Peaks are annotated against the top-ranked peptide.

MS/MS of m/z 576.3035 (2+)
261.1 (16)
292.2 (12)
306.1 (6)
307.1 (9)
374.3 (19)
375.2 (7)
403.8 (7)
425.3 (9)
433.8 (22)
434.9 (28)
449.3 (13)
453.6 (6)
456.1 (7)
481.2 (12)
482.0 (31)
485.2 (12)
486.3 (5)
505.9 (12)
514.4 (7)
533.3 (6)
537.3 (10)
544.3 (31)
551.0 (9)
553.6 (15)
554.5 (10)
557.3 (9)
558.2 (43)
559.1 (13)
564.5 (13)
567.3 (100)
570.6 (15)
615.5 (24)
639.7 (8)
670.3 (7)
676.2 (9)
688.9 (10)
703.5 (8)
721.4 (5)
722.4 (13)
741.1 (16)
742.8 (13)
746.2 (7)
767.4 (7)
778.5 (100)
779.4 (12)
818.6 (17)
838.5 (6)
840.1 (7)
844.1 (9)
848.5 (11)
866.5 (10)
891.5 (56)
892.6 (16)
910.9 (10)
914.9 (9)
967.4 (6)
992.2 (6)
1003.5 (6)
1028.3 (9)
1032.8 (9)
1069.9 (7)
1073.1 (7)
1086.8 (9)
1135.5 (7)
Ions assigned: 514.4 y(4); 615.5 y(5) +T; 778.5 y(6) +Y; 891.5 y(7) +L; 261.1 b(2) +M(ox)L; 374.3 b(3) +L; 537.3 b(4) +Y; 767.4 b(6) +TE; 866.5 b(7) +V; 967.4 b(8) +T; 848.5 b(7)-H2O; 838.5 a(7); 567.3 prec-H2O(2+); 779.4 y(6) M+1; 892.6 y(7) M+1
Assignment: M(ox)LLYTEVTR(+10) 99%
Chemical formula: C44[13C]6H84N8[15N]4O16S | Precursor error: -0.6 ppm | Intensity explained: 41% | Bond coverage: 7 of 8 | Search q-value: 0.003 | From protein: Rab GDP dissociation inhibitor alpha (Gdi1, P50396) | Protein positions: 90-98 | Measured neutral mass: 1150.592 Da | Order not fixed by the main ion series: M1-L2

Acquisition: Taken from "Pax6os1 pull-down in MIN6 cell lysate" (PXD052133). The material is from Mus musculus. Recorded for this sample: strain: MIN6; material: cell lysate; treatment: RNA pull-down; bait: Pax6os1 (heavy) mixed with Slc16a1 3' UTR control (light). Protein digestion was performed with trypsin. Which instrument and fragmentation? Orbitrap Fusion and CID. MS2 resolution: low (0.5 m/z tolerance).